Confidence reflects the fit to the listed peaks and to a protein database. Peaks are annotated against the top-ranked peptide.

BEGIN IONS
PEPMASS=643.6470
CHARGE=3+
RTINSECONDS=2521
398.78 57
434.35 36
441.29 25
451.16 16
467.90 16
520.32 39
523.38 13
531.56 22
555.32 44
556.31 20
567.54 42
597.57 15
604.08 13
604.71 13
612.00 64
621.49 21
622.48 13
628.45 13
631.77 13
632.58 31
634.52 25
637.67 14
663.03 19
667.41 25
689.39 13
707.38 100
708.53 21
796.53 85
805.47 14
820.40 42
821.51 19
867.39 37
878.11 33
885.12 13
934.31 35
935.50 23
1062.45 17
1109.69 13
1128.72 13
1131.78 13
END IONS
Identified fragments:
  441.29 y3
  604.08 y4
  707.38 y5
  820.40 y6
  934.31 y7
  467.90 y7++
  1062.45 y8
  531.56 y8++
  567.54 y9++
  631.77 y10++
  520.32 b2
  667.41 b3
  796.53 b4
  867.39 b5
  1109.69 b7
  555.32 b7++
  612.00 b8++
  878.11 b12++
  689.39 y5-H2O
  637.67 prec-H2O+++
  708.53 y5 isotope
  821.51 y6 isotope
  935.50 y7 isotope
Assignment: [+304.2071]-SQFEAQNICYEHR (confidence 0.99)
Molecular formula: C77[13C]7H126N22[15N]2O26S
Calculated mass: 1927.9171 Da
Share of listed intensity explained: 69%
Bond coverage: 10 of 12
Source protein: isocitrate dehydrogenase (NADP(+)) (Idh1, Q0QER9)
Species: Mus musculus

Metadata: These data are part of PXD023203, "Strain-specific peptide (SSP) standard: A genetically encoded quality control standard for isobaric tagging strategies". The sample originates from Mus musculus. Experimental condition: material: liver; mixed channels: liver from 8 mouse strains (129S1/SvImJ, A/J, C57BL/6J, CAST/EiJ, NOD/ShiLtJ, NZO/HlLtJ, PWK/PhJ, WSB/EiJ). The enzyme used for digestion was trypsin. Which instrument and fragmentation? Orbitrap Eclipse and CID. Low-resolution MS/MS; allow 0.5 m/z on fragment masses.